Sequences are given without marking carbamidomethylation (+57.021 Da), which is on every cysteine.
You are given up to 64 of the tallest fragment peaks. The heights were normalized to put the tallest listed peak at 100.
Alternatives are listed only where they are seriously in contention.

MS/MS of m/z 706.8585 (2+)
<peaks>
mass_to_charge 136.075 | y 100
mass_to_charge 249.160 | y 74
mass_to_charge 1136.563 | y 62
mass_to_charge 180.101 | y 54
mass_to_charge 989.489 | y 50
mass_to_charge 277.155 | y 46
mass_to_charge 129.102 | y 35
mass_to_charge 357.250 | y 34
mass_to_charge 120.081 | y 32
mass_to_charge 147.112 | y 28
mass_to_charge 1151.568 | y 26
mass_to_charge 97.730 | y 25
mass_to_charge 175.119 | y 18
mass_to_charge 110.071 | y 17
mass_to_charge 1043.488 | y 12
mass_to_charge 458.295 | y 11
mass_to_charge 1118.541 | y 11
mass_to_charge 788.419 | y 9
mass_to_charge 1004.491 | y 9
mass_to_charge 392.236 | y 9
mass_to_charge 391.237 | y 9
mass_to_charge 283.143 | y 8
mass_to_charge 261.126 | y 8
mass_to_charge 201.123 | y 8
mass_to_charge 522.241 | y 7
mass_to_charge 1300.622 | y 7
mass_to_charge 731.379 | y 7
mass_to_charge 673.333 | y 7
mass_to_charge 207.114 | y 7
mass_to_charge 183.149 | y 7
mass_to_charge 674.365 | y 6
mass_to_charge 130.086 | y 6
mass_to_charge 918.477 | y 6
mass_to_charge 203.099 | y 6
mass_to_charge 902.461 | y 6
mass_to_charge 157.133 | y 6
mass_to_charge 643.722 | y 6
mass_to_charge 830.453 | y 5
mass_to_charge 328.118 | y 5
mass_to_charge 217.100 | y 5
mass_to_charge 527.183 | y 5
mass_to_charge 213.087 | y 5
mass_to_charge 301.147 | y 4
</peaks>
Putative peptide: IYFSNNSETPIK
Chance of being right: 99%
Theoretical neutral mass: 1411.6983 Da | Mass error: +2.9 ppm | Matched intensity: 63% | Backbone bonds with an ion: 8 of 11 | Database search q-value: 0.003 | From protein: AP-3 complex subunit beta-2 (Ap3b2, Q9JME5) | Location: 893-904 | Precursor neutral mass: 1411.702 Da | Specificity: one end was not made by the enzyme
Peak identities:
120.081: F immonium
129.102: y1-H2O
130.086: y1-NH3
136.075: Y immonium
147.112: y1
249.160: a2
277.155: b2
357.250: y3
458.295: y4
674.365: y6
788.419: y7
902.461: y8
989.489: y9
1118.541: y10-H2O
1136.563: y10

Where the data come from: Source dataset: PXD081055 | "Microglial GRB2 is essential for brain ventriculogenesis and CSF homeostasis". Taxonomy: Mus musculus. Experimental condition: material: whole brain; genotype: microglia-specific Grb2 knockout (Cx3cr1-Cre Grb2 fl/fl); health: hydrocephalus. Digestion: trypsin. Instrument: Q Exactive Plus; fragmentation: HCD.